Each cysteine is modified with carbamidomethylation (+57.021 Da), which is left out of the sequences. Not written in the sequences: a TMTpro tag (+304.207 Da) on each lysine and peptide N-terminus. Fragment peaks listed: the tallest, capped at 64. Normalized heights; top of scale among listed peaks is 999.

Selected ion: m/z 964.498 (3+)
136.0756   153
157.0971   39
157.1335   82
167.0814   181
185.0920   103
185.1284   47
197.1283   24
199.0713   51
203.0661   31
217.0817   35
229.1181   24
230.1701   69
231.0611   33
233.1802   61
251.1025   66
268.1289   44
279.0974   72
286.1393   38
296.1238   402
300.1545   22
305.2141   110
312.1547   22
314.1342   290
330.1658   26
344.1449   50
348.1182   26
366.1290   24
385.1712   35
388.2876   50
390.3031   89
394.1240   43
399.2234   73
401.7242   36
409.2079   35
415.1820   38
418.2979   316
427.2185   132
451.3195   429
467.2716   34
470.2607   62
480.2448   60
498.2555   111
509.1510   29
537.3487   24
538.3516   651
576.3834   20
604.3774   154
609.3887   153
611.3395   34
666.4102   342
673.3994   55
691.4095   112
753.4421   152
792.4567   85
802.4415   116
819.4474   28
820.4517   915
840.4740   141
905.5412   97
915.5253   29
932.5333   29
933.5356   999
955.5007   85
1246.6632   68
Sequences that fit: {"LWSEIPSEIAIDDYDSSGASK": "99%"}
Formula: C116[13C]14H201N25[15N]4O44 | Calculated mass: 2890.4733 Da | Matched intensity: 91% | Source protein: Inositol 1,4,5-trisphosphate-gated calcium channel ITPR1 (Itpr1, P29994) | Position in protein: 806-826 | Taxon: Rattus norvegicus | Stretches of unproven order: P6-E8, I9-Y14
Fragment annotation:
136.0756   153 = imm Y
157.0971   39 = int PS-CO
157.1335   82 = int IA-CO
167.0814   181 = int PS-H2O
185.0920   103 = int PS
185.1284   47 = int IA
197.1283   24 = unassigned
199.0713   51 = int SE-H2O
203.0661   31 = int DS
217.0817   35 = int SE
229.1181   24 = int ID
230.1701   69 = unassigned
231.0611   33 = int DD
233.1802   61 = unassigned
251.1025   66 = int DY-CO
268.1289   44 = unassigned
279.0974   72 = int DY
286.1393   38 = unassigned
296.1238   402 = int PSE-H2O
300.1545   22 = int AID
305.2141   110 = intact tag
312.1547   22 = int SEI-H2O
314.1342   290 = int PSE
330.1658   26 = int SEI
344.1449   50 = int IDD
348.1182   26 = int YDS-H2O
366.1290   24 = int YDS
385.1712   35 = unassigned
388.2876   50 = unassigned
390.3031   89 = a1
394.1240   43 = int DDY
399.2234   73 = unassigned
401.7242   36 = unassigned
409.2079   35 = unassigned
415.1820   38 = int AIDD
418.2979   316 = b1
427.2185   132 = int SEIP
451.3195   429 = y1
467.2716   34 = unassigned
470.2607   62 = unassigned
480.2448   60 = unassigned
498.2555   111 = int PSEIA
509.1510   29 = int DDYD
537.3487   24 = unassigned
538.3516   651 = y2
576.3834   20 = a2
604.3774   154 = b2
609.3887   153 = y3
611.3395   34 = int PSEIAI
666.4102   342 = y4
673.3994   55 = b3-H2O
691.4095   112 = b3
753.4421   152 = y5
792.4567   85 = a4
802.4415   116 = b4-H2O
819.4474   28 = unassigned
820.4517   915 = b4
840.4740   141 = y6
905.5412   97 = a5
915.5253   29 = b5-H2O
932.5333   29 = unassigned
933.5356   999 = b5
955.5007   85 = y7
1246.6632   68 = b8

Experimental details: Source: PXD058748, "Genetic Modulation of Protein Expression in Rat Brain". The biological material was derived from Rattus norvegicus. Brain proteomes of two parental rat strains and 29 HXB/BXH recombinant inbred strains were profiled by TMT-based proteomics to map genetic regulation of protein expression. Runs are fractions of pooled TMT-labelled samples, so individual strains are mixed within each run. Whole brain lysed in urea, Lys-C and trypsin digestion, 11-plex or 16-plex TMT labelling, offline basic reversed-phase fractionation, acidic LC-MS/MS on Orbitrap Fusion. Conditions of this sample: material: whole brain. The protease used was trypsin. Instrument = Orbitrap Fusion; fragmentation = HCD.